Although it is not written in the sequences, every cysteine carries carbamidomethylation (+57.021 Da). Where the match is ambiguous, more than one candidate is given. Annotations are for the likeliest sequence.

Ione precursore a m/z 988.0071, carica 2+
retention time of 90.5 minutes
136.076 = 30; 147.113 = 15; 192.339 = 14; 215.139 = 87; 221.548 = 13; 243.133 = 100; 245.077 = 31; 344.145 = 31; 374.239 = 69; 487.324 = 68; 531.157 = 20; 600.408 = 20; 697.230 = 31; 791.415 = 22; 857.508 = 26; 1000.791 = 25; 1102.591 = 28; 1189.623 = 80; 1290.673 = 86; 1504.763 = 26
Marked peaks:
147.113: y1
374.239: y3
487.324: y4
600.408: y5
857.508: y7
1102.591: y9
1189.623: y10
1290.673: y11
1504.763: y13
243.133: b2
215.139: a2
344.145: internal-LDD
Best match: LELDDVTSNMEQIIK(+27.99)AK
Match probability: 90%
Intensity explained: 77%; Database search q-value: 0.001

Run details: The sample under study is from Mus musculus. Sample details: material: soleus muscle fiber sarcoplasm, laser-microdissected; extract: tryptic digest. Cleavage enzyme: trypsin. Instrument used: Q Exactive.